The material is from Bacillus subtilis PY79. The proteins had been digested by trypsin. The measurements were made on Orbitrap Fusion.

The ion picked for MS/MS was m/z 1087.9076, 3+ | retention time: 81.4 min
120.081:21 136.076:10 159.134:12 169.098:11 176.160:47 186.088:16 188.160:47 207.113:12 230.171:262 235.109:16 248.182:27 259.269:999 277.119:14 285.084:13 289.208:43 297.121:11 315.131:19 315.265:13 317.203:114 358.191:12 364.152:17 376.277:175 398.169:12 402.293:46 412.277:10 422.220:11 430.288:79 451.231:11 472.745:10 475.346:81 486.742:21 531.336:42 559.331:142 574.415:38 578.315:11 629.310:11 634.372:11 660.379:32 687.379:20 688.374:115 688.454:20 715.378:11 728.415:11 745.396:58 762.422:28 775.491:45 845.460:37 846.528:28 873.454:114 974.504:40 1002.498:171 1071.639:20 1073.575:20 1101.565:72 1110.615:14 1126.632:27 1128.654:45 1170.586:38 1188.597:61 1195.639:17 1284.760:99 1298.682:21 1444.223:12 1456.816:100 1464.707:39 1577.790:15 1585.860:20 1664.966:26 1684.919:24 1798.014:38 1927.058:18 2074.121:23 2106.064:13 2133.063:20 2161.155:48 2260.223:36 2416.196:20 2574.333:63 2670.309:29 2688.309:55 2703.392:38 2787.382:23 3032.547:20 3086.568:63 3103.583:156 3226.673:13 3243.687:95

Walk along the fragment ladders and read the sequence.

Taking the precursor at m/z 1087.9076 with its charge of 3+, we get a neutral mass of 3260.701 Da.

The y ions, taken from the C-terminus, build up from water plus a proton (19.018):
y1 376.277: +357.259 = K(+229.16)
y2 475.346: +99.069 = V
y3 574.415: +99.069 = V
y4 688.454: +114.039 = N
y5 775.491: +87.037 = S
y6 846.528: +71.037 = A
y8 1071.639: +225.111 = a gap consistent with P + Q
y9 1128.654: +57.015 = G
y10 1284.760: +156.106 = R
y12 1456.816: +172.056 = a gap consistent with D + G
y13 1585.860: +129.044 = E
y14 1684.919: +99.059 = V
y15 1798.014: +113.095 = L/I
y16 1927.058: +129.044 = E
y17 2074.121: +147.063 = F
y18 2161.155: +87.034 = S
y19 2260.223: +99.068 = V
y? 2574.333: +314.110 = a gap of unknown composition
y? 2703.392: +129.059 = E
What is left from the last y ion to MH+: 558.32 = a gap of unknown composition

b ions: N-terminus first, starting mass one proton (1.007):
b1 317.203: +316.196 = S with the terminal +229.16
b2 430.288: +113.085 = L/I
b3 559.331: +129.043 = E
b4 688.374: +129.043 = E
b5 745.396: +57.022 = G
b6 873.454: +128.058 = Q
b7 1002.498: +129.044 = E
b8 1101.565: +99.067 = V
b9 1188.597: +87.032 = S
b11 1464.707: +276.110 = a gap consistent with E + F
b12 1577.790: +113.083 = L/I
b? 2416.196: +838.406 = a gap of unknown composition
b? 2688.309: +272.113 = a gap of unknown composition
b? 2787.382: +99.073 = V
Gap from the last b ion to MH+ - H2O: 456.32 = a gap consistent with K(+229.16) + V

Combined: [TMT6plex]-SLEEGQEVSFELVE[172.056 Da]RG[225.111 Da]ASNVVK[TMT6plex]. These steps give only the mass of each gap. Leu and Ile weigh the same, so both are written L.

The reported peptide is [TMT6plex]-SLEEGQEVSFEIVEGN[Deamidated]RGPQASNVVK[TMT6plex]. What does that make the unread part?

The gap of 172.056 is GN[Deamidated], calculated 172.048.
The gap of 225.111 is PQ, calculated 225.111.
The peptide's calculated mass is 3260.693 Da.

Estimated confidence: very high
Marked peaks: y1+ = 376.277 | y2+ = 475.346 | y3+ = 574.415 | y4+ = 688.454 | y5+ = 775.491 | y6+ = 846.528 | y8+ = 1071.639 | y9+ = 1128.654 | y10+ = 1284.760 | y12+ = 1456.816 | y13+ = 1585.860 | y14+ = 1684.919 | y15+ = 1798.014 | y16+ = 1927.058 | y17+ = 2074.121 | y18+ = 2161.155 | y19+ = 2260.223 | y22+ = 2574.333 | y23+ = 2703.392 | b1+ = 317.203 | b2+ = 430.288 | b3+ = 559.331 | b4+ = 688.374 | b5+ = 745.396 | b6+ = 873.454 | b7+ = 1002.498 | b8+ = 1101.565 | b9+ = 1188.597 | b11+ = 1464.707 | b12+ = 1577.790 | b20+ = 2416.196 | b23+ = 2688.309 | b24+ = 2787.382 | y10-NH3++ = 634.372 | b2-H2O+ = 412.277 | b9-H2O+ = 1170.586 | b23-H2O+ = 2670.309 | a1+ = 289.208 | a2+ = 402.293 | a3+ = 531.336 | a4+ = 660.379 | a6+ = 845.460 | a7+ = 974.504 | a8+ = 1073.575 | int GQ = 186.088 | int SF-CO = 207.113 | int SF = 235.109 | int FE = 277.119 | int EGQ-H2O = 297.121 | int EGQ = 315.131 | int SFE = 364.152 | imm(F) = 120.081 | whole tag = 230.171